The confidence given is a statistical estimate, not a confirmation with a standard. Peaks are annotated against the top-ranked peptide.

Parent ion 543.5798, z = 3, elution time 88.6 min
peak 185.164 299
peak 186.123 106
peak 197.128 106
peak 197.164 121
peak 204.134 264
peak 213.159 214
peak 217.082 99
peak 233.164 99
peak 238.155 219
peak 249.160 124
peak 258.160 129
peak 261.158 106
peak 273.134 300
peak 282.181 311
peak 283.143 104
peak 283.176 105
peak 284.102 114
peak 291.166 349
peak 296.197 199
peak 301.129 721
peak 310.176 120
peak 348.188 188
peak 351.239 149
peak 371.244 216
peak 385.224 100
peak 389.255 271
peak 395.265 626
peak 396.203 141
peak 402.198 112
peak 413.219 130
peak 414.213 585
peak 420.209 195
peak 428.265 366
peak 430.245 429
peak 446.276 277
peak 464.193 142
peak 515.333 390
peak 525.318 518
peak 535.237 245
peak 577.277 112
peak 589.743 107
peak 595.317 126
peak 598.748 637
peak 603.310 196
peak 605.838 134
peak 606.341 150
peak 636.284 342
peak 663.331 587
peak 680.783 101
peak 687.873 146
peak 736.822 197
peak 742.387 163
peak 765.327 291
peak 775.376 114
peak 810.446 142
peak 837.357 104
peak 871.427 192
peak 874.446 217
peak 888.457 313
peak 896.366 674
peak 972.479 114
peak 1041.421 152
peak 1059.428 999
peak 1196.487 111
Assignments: y2 = 204.134, y3 = 291.166, y4 = 420.209, y5 = 535.237, y6 = 636.284, y7 = 765.327, y8 = 896.366, y9 = 1059.428, y10 = 1196.487, y10 2+ = 598.748, y12 2+ = 736.822, y2-H2O = 186.123, y4-H2O = 402.198, y9-H2O = 1041.421, y10-H2O 2+ = 589.743, int. LYH = 414.213, int. YHY = 464.193, int. LYHY = 577.277
Proposed peptide: GVLYHYMETDESGK
Match probability: 0.99
Mods: none
Molecular formula: C71H105N17O25S
Monoisotopic mass: 1627.7188 Da
Matched intensity: 36%
Taxon: Chlorobaculum tepidum
Precursor neutral mass: 1627.718 Da

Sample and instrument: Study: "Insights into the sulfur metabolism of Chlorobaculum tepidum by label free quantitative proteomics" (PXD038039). Species sampled: Chlorobaculum tepidum TLS. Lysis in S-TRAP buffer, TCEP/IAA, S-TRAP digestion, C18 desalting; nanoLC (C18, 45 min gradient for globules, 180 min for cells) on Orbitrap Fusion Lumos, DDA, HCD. Sample conditions: material: whole cell lysate; time: 40 hours post incubation. Proteolysis was carried out with trypsin. Fragmentation by HCD.